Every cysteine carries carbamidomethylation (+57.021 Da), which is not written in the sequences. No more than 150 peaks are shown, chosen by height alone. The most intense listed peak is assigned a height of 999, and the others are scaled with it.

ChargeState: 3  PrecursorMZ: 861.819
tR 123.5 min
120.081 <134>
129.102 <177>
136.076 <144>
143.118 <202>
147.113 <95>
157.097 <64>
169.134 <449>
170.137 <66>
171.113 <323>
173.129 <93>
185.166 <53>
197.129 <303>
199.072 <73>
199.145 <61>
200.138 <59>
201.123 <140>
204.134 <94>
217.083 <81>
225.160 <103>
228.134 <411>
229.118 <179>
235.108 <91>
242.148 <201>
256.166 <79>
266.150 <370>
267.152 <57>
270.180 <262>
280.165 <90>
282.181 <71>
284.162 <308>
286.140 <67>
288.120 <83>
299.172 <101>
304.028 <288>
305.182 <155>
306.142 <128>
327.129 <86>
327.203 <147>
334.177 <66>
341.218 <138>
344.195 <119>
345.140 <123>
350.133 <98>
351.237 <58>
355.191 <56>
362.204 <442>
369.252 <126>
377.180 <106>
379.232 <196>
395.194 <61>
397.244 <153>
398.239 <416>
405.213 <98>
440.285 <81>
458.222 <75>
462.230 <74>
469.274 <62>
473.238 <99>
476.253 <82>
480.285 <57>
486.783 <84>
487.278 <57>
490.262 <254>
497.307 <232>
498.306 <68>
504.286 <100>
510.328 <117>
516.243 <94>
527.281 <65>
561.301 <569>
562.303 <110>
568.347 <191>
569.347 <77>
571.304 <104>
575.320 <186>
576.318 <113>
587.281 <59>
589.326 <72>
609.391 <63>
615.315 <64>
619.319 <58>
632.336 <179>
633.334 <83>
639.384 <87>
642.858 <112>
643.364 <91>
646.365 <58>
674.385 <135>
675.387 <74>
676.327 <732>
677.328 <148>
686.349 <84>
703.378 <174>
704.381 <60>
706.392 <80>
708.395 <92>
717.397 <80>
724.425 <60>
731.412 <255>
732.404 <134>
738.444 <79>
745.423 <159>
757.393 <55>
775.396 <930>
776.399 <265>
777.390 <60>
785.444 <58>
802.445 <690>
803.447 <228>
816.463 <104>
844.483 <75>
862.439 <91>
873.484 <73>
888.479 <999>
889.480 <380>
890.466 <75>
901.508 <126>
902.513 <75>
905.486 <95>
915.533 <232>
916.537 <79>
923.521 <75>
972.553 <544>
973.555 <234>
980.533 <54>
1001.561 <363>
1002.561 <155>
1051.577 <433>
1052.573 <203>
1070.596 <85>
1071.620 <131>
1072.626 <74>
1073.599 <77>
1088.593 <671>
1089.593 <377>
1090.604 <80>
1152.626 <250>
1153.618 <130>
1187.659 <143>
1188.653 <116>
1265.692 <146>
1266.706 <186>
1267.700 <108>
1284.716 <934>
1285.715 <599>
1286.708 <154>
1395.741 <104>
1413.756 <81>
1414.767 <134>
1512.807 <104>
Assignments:
147.113,y1 +K
204.134,y2 +G
305.182,y3 +T
362.204,y4 +G
490.262,y5 +Q
561.301,y6 +A
676.327,y7 +D
775.396,y8 +V
888.479,y9 +L
1001.561,y10 +I
1088.593,y11 +S
1187.659,y12 +V
1284.716,y13 +P
642.858,y13++
1413.756,y14 +E
171.113,b2 +AV
270.180,b3 +V
398.239,b4 +Q
497.307,b5 +V
568.347,b6 +A
731.412,b7 +Y
802.445,b8 +A
915.533,b9 +I
972.553,b10 +G
1071.620,b11 +V
129.102,y1-H2O
344.195,y4-H2O
473.238,y5-NH3
1266.706,y13-H2O
1395.741,y14-H2O
480.285,b5-NH3
143.118,a2
157.097,int. GV
169.134,int. PV-CO
173.129,int. SI-CO
197.129,int. PV
199.145,int. VV
200.138,int. VQ-CO
201.123,int. SI
228.134,int. VQ
229.118,int. VE
235.108,int. AY
242.148,int. AIG
256.166,int. GVV
266.150,int. PVS-H2O
284.162,int. PVS
286.140,int. VDA
299.172,int. QVA
327.203,int. VVQ
334.177,int. VAY
341.218,int. AIGV
369.252,int. IGVV
397.244,int. PVSI
405.213,int. VAYA
510.328,int. PVSIL
136.076,imm Y
170.137,int. PV-CO isotope
267.152,int. PVS-H2O isotope
498.306,b5 isotope
562.303,y6 isotope
569.347,b6 isotope
643.364,y13++ isotope
677.328,y7 isotope
776.399,y8 isotope
803.447,b8 isotope
889.480,y9 isotope
916.537,b9 isotope
973.555,b10 isotope
1002.561,y10 isotope
1072.626,b11 isotope
1089.593,y11 isotope
1090.604,y11 2nd isotope
1188.653,y12 isotope
1267.700,y13-H2O isotope
1285.715,y13 isotope
1286.708,y13 2nd isotope
1414.767,y14 isotope
Candidate sequences: {"AVVQVAYAIGVVEPVSILVDAQGTGK": "very strong, 99%"}
Chemical formula: C117H195N29O36
Theoretical neutral mass: 2582.4320 Da
Explained intensity: 71%
Bond coverage: 24 of 25
Organism: Helicobacter cinaedi
Observed mass: 2582.435 Da

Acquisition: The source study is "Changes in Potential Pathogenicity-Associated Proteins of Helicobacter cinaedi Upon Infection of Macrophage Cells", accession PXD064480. Species sampled: Helicobacter cinaedi CCUG 18818 = ATCC BAA-847. Proteome of Helicobacter cinaedi strain BAA-847 was profiled under standard culture conditions and after 24 h infection of M1-type macrophages derived from donor blood, to find proteins linked to pathogenicity and foam cell formation. Recorded for this sample: strain: ATCC BAA-847. The digestion used trypsin. Mass spectrometer: Q Exactive HF.